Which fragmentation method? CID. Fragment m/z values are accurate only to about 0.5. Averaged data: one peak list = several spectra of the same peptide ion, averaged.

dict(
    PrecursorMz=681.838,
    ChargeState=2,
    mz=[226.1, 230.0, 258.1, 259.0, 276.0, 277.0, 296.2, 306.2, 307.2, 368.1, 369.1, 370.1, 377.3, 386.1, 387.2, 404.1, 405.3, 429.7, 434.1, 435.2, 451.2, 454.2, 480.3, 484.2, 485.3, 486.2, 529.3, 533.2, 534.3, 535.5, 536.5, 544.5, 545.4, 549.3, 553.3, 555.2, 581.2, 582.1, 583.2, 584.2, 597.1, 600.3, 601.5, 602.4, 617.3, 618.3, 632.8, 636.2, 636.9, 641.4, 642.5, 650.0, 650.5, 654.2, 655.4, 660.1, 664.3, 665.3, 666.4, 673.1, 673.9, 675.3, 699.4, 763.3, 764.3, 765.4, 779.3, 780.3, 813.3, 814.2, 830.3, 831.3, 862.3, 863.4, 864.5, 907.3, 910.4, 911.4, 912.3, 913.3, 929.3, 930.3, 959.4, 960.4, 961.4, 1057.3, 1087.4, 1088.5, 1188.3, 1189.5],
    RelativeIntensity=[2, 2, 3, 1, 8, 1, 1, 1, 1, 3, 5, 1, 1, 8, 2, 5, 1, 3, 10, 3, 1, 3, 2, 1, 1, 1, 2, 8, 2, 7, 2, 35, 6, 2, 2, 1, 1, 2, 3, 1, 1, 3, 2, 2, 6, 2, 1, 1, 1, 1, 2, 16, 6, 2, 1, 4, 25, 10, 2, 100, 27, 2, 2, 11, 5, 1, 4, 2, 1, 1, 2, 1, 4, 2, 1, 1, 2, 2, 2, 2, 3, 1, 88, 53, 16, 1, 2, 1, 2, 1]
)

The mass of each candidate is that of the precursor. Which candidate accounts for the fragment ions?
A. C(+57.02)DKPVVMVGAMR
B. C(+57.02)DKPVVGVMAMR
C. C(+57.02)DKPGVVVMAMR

A
Matched b and y ions by option: 21 for A, 17 for B and 13 for C.

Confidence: confident, 99%
Peak identities: {"y4": 434.1, "y5": 533.2, "y6": 664.3, "y7": 763.3, "y8": 862.3, "y9": 959.4, "y9++": 480.3, "y10++": 544.5, "b2": 276.0, "b3": 404.1, "b5": 600.3, "b7": 830.3, "b8": 929.3, "b2-H2O": 258.1, "b3-H2O": 386.1, "b5-NH3": 583.2, "b8-NH3": 912.3, "precursor-H2O++": 673.1, "b3 iso1": 405.3, "y4 iso1": 435.2, "y5 iso1": 534.3, "b5-NH3 iso1": 584.2, "y6 iso1": 665.3, "y7 iso1": 764.3, "b7 iso1": 831.3, "y8 iso1": 863.4, "b8-NH3 iso1": 913.3, "b8 iso1": 930.3, "y9 iso1": 960.4}